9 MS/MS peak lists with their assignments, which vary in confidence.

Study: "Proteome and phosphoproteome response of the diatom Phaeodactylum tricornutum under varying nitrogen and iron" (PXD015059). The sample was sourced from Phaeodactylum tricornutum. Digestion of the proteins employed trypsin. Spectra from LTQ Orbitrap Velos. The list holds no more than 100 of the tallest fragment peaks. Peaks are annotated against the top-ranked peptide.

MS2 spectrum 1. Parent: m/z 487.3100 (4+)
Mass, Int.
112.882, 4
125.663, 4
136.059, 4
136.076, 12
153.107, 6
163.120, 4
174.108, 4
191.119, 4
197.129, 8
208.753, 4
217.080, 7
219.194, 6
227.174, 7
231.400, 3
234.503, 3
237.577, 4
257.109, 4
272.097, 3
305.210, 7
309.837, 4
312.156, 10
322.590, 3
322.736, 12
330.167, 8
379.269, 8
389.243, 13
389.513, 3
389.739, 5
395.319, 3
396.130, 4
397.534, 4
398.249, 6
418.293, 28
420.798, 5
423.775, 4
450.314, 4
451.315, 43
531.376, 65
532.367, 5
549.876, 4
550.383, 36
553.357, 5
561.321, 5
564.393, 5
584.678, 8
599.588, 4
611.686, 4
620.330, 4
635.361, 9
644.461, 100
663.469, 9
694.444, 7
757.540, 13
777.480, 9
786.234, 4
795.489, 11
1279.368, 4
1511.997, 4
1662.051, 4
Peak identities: nothing assigned
Matches: unassigned

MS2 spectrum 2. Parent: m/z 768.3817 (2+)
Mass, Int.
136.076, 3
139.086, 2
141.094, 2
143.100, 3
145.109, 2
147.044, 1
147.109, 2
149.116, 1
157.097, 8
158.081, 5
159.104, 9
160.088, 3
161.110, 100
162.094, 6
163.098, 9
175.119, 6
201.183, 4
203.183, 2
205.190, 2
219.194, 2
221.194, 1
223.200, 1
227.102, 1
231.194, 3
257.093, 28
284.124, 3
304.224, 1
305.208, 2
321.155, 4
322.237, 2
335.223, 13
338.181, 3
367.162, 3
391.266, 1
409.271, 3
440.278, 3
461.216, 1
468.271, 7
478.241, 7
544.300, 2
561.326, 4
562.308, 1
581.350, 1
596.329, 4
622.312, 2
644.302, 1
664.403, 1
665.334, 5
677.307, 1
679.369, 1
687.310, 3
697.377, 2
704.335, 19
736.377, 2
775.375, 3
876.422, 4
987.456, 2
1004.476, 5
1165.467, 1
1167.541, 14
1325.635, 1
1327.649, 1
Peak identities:
175.12 → y1+ +R
338.18 → y2+ +Y
468.27 → b1+ +(itraq8)-Y
596.33 → b2+ +Q
697.38 → b3+ +T
321.16 → y2-NH3+
478.24 → y4-CH4SO+
704.34 → y6-CH4SO+
1004.48 → y9-CH4SO+
679.37 → b3-H2O+
440.28 → a1+
736.38 → precursor-CH4SO++
136.08 → immonium Y
305.21 → cleaved tag
Matches:
1) (itraq8)-YQTAPEGM(ox)YR (prob. 45%)

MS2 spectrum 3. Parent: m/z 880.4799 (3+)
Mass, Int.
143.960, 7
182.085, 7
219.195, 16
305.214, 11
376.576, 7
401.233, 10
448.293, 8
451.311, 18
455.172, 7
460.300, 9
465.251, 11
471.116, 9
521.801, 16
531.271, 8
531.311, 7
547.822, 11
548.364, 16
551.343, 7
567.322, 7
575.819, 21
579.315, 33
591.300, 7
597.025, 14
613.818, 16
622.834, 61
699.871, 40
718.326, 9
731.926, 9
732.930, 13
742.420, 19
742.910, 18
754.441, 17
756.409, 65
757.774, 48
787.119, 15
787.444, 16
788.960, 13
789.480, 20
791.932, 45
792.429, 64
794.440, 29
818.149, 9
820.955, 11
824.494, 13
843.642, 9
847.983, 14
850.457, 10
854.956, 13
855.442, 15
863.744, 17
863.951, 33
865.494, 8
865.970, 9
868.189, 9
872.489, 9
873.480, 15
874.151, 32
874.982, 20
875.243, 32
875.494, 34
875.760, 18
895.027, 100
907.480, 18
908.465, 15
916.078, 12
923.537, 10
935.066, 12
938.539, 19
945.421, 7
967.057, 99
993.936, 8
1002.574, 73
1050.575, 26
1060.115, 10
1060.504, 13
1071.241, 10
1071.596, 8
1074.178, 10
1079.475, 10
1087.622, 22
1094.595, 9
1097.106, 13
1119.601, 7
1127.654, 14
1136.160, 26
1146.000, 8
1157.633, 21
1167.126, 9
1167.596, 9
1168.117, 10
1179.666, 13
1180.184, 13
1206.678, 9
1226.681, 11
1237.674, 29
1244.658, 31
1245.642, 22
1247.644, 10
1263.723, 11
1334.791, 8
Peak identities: nothing assigned
Matches: not identified

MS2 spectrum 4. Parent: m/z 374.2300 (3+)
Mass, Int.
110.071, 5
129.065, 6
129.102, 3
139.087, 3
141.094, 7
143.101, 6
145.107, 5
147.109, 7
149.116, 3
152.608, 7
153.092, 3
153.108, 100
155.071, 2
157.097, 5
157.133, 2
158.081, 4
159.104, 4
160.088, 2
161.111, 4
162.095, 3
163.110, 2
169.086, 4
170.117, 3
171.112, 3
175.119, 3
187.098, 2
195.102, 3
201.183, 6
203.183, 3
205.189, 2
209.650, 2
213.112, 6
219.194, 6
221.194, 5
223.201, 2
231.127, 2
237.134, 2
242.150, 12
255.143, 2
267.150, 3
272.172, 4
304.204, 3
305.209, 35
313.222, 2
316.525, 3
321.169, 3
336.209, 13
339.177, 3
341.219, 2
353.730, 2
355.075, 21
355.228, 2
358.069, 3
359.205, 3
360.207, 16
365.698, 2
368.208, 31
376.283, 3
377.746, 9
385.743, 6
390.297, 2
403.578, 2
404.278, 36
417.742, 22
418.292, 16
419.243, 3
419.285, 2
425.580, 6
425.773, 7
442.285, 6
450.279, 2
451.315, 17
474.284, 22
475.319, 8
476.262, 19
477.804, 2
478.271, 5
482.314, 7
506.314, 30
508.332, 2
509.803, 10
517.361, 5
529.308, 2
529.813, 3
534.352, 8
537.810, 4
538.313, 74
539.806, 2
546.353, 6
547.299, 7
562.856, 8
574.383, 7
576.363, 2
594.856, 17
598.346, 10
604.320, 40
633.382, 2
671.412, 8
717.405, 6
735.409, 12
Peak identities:
175.12 → y1+ +R
272.17 → y2+ +P
419.24 → y3+ +F
476.26 → y4+ +G
547.30 → y5+ +A
604.32 → y6+ +G
717.41 → y7+ +I
359.21 → y7++
404.28 → b1+ +(itraq8)-V
517.36 → b2+ +I
574.38 → b3+ +G
255.14 → y2-NH3+
376.28 → a1+
Matches:
1) (itraq8)-VIGAGFPR (prob. 95%)
Error: -2.3 ppm

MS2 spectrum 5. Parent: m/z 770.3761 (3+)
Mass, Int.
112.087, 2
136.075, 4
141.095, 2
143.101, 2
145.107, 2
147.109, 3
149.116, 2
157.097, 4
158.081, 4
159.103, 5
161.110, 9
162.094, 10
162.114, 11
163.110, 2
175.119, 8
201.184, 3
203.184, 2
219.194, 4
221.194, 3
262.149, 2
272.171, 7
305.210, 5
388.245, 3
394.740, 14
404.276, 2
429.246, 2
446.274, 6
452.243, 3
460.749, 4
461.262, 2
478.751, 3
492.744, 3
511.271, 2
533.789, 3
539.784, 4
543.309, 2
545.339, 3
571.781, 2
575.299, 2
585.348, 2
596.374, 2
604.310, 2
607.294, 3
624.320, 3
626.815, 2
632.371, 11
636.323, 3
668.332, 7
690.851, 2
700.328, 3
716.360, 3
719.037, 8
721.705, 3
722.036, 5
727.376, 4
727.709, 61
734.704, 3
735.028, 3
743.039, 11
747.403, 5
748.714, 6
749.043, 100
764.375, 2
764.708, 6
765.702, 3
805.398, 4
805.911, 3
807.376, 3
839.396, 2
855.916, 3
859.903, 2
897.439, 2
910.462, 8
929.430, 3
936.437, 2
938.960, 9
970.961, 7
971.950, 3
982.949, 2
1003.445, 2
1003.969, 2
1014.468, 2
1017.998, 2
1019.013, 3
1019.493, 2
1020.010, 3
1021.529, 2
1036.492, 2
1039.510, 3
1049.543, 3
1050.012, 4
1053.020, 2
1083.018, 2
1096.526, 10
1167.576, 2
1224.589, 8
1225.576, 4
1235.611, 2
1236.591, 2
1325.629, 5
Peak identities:
175.12 → y1+ +R
394.74 → y7++
533.79 → y9++ +YD
626.82 → y11++ +GE
690.85 → y13++ +GA
805.40 → y15++ +QT
855.92 → y16++ +T
452.24 → b1+ +(itraq8)-M(ox)
700.33 → b3+ +M(ox)T
929.43 → b5+ +QT
585.35 → y5-NH3+
1049.54 → y9-NH3+
1235.61 → y11-NH3+
1096.53 → b8-H2O+
749.04 → precursor-CH4SO+++
764.38 → precursor-H2O+++
764.71 → precursor-NH3+++
112.09 → immonium R-NH3
136.08 → immonium Y
305.21 → cleaved tag
Matches:
1) (itraq8)-M(ox)M(ox)TQTGAGEYDSVALSRR (prob. 85%)
Error: -1.3 ppm

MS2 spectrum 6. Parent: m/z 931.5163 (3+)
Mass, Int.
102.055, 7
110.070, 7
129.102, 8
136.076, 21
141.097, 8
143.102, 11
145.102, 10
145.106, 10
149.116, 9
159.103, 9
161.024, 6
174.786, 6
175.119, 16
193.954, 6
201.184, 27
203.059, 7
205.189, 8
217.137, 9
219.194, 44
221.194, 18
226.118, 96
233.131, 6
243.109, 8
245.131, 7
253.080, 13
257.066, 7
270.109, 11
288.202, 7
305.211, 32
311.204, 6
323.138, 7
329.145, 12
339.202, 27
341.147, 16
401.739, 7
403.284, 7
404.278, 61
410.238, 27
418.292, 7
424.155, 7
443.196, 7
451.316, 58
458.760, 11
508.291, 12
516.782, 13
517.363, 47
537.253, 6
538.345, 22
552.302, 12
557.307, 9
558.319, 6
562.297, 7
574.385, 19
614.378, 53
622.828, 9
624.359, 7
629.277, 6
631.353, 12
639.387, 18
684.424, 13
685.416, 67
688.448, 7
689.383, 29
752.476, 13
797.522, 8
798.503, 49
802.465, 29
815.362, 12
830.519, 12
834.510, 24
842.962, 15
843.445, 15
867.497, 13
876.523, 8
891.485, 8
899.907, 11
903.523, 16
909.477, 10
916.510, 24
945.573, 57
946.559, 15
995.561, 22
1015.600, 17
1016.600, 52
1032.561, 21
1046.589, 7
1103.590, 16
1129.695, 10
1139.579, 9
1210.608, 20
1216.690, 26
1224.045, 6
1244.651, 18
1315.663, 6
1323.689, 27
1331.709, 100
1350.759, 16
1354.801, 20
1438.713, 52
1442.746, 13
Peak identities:
451.32 → y1+ +K(itraq8)
538.35 → y2+ +S
639.39 → y3+ +T
752.48 → y4+ +L
867.50 → y5+ +D
995.56 → y6+ +Q
1350.76 → y9+ +NQL
689.38 → b6+
802.47 → b7+ +I
916.51 → b8+ +N
1244.65 → b11+ +VND
305.21 → cleaved tag
Matches:
1) (itraq8)-GGGAAAINVNDVVNQLQDLTSK(itraq8) (prob. 90%)
Error: -0.7 ppm

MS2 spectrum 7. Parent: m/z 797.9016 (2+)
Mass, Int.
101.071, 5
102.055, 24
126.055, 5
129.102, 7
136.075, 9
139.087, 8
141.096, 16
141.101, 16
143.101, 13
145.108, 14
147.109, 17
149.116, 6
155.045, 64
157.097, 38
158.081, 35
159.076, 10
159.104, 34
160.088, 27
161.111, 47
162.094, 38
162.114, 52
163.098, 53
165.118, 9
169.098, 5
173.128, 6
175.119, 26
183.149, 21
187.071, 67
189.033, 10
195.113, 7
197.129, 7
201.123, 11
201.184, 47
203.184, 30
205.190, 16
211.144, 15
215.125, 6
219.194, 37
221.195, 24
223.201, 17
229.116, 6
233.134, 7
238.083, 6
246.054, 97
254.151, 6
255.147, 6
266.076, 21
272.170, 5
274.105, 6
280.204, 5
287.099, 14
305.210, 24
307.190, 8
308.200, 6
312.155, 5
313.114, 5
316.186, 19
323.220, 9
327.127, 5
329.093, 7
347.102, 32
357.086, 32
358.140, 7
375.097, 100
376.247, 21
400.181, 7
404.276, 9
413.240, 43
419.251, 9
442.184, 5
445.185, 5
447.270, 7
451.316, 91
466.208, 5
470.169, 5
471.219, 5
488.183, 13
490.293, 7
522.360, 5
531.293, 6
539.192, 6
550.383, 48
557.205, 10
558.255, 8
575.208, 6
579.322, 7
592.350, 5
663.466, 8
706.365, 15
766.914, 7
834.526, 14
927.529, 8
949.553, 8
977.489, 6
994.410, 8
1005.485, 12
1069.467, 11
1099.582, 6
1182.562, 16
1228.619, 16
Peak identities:
316.19 → y3+ +PIS
413.24 → y4+ +P
419.25 → b1+ +(itraq8)-N
490.29 → b2+ +A
706.37 → b4+ +TD
1069.47 → b7+ +SM(ox)E
1182.56 → b8+ +L
201.12 → y2-H2O+
102.06 → immonium E
305.21 → cleaved tag
Matches:
1) (itraq8)-NATDSM(ox)ELPPIS (prob. 50%)

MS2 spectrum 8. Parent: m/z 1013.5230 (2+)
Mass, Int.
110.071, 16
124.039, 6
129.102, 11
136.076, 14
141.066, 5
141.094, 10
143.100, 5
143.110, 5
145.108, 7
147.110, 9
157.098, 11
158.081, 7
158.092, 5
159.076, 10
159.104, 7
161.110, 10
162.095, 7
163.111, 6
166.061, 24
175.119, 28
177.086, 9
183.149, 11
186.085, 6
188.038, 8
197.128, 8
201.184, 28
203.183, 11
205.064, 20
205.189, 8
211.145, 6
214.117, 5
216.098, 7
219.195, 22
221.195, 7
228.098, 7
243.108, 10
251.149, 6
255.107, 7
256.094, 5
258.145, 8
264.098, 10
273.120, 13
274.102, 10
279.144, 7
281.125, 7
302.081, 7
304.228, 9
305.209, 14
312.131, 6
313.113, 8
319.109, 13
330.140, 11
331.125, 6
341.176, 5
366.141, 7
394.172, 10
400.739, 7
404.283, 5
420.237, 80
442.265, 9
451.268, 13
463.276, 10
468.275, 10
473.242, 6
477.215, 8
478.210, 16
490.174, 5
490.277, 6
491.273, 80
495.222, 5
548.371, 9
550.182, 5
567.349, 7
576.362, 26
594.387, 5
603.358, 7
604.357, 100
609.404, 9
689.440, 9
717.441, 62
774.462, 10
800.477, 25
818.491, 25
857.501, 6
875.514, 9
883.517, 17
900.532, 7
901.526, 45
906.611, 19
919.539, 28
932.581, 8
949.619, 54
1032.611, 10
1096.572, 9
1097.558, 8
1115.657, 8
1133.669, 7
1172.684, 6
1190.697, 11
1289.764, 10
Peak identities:
177.09 → y2+ +TG
420.24 → b1+ +(itraq8)-D
491.27 → b2+ +A
604.36 → b3+ +L
717.44 → b4+ +L
818.49 → b5+ +T
919.54 → b6+ +T
1032.61 → b7+ +I
1133.67 → b8+ +T
1190.70 → b9+ +G
1289.76 → b10+ +V
159.08 → y2-H2O+
273.12 → y3-H2O+
274.10 → y3-NH3+
330.14 → y4-H2O+
331.13 → y4-NH3+
800.48 → b5-H2O+
901.53 → b6-H2O+
1115.66 → b8-H2O+
1172.68 → b9-H2O+
463.28 → a2+
576.36 → a3+
129.10 → internal GV-CO
157.10 → internal GV
158.09 → internal AN-CO
186.09 → internal AN
205.06 → internal GM(ox)
216.10 → internal NT
243.11 → internal ANG
258.15 → internal TGV
305.21 → cleaved tag
Matches:
1) (itraq8)-DALLTTITGVANGM(ox)GNTG (prob. 99%)
Error: -2.0 ppm

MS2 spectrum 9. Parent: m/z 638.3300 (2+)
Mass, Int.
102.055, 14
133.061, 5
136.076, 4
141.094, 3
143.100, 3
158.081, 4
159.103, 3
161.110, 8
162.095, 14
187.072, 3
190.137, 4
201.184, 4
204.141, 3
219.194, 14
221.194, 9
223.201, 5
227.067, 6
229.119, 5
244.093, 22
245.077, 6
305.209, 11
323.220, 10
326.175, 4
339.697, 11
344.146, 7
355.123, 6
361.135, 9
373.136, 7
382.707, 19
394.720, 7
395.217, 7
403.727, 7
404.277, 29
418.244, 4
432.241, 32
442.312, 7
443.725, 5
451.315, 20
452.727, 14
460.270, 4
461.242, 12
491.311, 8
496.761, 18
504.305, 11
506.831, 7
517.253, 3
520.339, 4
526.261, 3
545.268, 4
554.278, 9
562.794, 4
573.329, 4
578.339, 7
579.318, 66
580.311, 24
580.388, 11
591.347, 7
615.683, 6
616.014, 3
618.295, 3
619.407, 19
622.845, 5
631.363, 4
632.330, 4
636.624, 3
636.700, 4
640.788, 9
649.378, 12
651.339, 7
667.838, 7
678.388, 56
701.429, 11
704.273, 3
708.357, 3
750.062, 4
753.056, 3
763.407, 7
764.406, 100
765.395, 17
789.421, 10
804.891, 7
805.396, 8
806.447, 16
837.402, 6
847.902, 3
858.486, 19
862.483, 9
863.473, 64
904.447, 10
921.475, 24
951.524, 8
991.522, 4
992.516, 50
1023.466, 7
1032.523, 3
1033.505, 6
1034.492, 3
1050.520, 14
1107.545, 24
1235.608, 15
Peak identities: nothing assigned
Matches: no confident match